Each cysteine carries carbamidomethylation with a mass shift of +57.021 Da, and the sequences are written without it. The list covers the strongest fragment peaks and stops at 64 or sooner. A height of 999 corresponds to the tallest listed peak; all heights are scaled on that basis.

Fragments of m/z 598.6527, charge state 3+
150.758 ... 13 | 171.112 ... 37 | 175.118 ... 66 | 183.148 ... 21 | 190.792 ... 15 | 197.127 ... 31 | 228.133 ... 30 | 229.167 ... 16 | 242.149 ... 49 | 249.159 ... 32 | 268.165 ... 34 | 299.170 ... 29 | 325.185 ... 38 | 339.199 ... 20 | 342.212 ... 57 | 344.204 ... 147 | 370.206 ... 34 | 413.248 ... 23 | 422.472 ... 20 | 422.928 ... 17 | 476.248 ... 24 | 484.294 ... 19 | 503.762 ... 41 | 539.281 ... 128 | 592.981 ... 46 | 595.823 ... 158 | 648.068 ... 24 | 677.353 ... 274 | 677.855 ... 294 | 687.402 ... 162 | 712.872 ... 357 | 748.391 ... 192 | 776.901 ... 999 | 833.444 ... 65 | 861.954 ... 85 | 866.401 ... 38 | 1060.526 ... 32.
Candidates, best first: {"AGLGAAYLAGFDWGLRR": "firm, 99%"}
Molecular formula: C83H124N24O21
Precursor mass error: -0.6 ppm
Intensity explained: 89%
Cleavages seen: 11 of 16
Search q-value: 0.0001
Source protein: Polyprenol monophosphomannose synthase (ppm1, A0QZ12)
Position in protein: 88-104
Neutral mass: 1792.936 Da
Labelled peaks: 776.901 -> y14++, 712.872 -> y12++, 677.855 -> y11++ isotope, 677.353 -> y11++, 748.391 -> y13++, 687.402 -> y5, 595.823 -> y10++, 344.204 -> y5++, 539.281 -> y9++, 861.954 -> y16++, 175.118 -> y1, 833.444 -> y15++, 342.212 -> a5, 242.149 -> b3, 503.762 -> y8++, 171.112 -> int(GL), 370.206 -> b5, 1060.526 -> y9-NH3, 228.133 -> int(GLG), 299.170 -> b4, 484.294 -> y4-NH3

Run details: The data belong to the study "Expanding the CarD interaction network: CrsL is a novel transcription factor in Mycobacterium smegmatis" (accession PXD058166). The biological source of the sample is Mycolicibacterium smegmatis. Digestion enzyme: trypsin. MS instrument: Orbitrap Fusion Lumos | fragmentation: HCD.